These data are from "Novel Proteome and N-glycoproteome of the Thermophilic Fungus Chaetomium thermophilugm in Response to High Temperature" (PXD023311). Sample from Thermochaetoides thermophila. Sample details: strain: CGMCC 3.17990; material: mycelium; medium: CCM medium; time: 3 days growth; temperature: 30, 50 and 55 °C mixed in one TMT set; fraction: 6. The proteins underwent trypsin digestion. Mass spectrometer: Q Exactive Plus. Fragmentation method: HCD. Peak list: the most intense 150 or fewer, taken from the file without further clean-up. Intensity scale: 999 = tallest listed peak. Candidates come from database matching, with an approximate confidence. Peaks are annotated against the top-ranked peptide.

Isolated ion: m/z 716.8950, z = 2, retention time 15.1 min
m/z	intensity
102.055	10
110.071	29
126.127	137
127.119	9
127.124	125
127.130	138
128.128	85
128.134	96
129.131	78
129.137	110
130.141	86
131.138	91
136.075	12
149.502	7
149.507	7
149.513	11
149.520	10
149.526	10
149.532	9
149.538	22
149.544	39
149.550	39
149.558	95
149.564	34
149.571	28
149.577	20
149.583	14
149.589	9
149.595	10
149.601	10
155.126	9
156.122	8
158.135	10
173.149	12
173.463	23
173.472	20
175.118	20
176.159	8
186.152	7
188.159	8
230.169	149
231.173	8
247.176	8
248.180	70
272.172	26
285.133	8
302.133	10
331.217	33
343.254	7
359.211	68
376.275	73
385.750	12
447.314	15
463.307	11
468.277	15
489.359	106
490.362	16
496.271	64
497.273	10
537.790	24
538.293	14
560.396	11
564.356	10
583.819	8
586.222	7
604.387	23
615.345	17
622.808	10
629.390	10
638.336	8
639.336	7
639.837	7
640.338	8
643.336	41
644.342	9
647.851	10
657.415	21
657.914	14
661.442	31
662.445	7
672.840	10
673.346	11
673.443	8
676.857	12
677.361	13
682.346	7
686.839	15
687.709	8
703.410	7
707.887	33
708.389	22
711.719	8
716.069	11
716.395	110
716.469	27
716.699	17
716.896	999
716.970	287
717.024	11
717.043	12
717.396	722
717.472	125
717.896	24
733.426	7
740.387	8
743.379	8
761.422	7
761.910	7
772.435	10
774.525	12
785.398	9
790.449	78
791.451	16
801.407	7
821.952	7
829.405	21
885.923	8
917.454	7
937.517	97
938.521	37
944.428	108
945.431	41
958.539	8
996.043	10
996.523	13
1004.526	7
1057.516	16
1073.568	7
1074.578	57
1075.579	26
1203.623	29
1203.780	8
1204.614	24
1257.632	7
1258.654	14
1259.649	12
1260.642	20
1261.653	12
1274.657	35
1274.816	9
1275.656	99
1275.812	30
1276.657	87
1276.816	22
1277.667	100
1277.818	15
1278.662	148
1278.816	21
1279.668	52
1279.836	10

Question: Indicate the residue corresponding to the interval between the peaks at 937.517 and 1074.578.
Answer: The observed gap, 137.061, agrees with the residue mass of histidine (H), 137.059.

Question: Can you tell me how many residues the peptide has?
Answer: The peptide is 8 residues long.

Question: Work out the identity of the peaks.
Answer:
* 102.055 = E immonium
* 110.071 = H immonium
* 126.127 = reporter
* 127.119 = reporter
* 127.124 = reporter
* 127.130 = reporter
* 128.128 = reporter
* 128.134 = reporter
* 129.131 = reporter
* 129.137 = reporter
* 130.141 = reporter
* 131.138 = reporter
* 230.169 = whole tag
* 231.173 = whole tag M+1
* 331.217 = a_1
* 359.211 = b_1
* 376.275 = y_1
* 468.277 = a_2
* 489.359 = y_2
* 490.362 = y_2 M+1
* 496.271 = b_2
* 497.273 = b_2 M+1
* 537.790 = y_7++
* 538.293 = y_7++ M+1
* 604.387 = y_3
* 615.345 = a_3
* 643.336 = b_3
* 644.342 = b_3 M+1
* 682.346 = b_4-H2O
* 707.887 = p-H2O++
* 708.389 = p-H2O++ M+1
* 716.896 = p++
* 733.426 = y_4
* 772.435 = y_5-H2O
* 790.449 = y_5
* 791.451 = y_5 M+1
* 801.407 = a_5
* 829.405 = b_5
* 937.517 = y_6
* 938.521 = y_6 M+1
* 944.428 = b_6
* 945.431 = b_6 M+1
* 1057.516 = b_7
* 1074.578 = y_7
* 1075.579 = y_7 M+1

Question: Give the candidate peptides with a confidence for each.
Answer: [TMT6plex]-EHFGEDLK[TMT6plex]
Confidence in the match: almost certain, 99%

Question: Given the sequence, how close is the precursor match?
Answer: The m/z calculates to 716.8955, so the error is -0.6 ppm.

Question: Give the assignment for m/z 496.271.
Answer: The signal at m/z 496.271 is annotated b_2: the first 2 residues (EH), charge 1+.

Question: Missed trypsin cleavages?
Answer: Zero missed sites.